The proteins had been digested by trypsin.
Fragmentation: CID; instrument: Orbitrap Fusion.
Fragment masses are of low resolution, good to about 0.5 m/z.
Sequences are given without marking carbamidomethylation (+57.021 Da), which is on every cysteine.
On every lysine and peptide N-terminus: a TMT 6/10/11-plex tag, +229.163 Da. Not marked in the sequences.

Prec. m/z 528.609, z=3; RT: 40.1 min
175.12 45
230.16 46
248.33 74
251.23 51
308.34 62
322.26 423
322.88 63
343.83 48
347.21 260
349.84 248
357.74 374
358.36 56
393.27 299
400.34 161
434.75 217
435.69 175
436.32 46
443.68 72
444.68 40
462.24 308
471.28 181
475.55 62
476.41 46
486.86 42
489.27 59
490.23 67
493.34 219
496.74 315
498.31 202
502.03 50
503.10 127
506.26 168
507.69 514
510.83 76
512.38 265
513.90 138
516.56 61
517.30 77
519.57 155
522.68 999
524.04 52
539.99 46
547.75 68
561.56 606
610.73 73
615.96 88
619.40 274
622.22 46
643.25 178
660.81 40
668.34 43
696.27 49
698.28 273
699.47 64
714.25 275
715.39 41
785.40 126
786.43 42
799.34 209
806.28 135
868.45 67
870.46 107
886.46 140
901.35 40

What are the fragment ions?
175.12,y1
322.26,b3(2+)
347.21,y3
349.84,y6(2+)
357.74,b4(2+)
393.27,b5(2+)
400.34,y7(2+)
434.75,b6-H2O(2+)
443.68,b6(2+)
462.24,y4
471.28,y9(2+)
506.26,b2
512.38,b7(2+)
522.68,precursor-H2O(3+)
539.99,y10(2+)
561.56,b8(2+)
619.40,b9(2+)
643.25,b3
698.28,y6
699.47,y6 M+1
714.25,b4
715.39,b4 M+1
785.40,b5
786.43,b5 M+1
799.34,y7
868.45,b6-H2O
870.46,y8
886.46,b6

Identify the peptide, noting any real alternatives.
FEHAATHVDTAR
Confidence: very high
Also possible: none

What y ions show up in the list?
y1, y3, y4, y6, y7, y8, y9 and y10.

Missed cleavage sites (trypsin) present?
None were missed.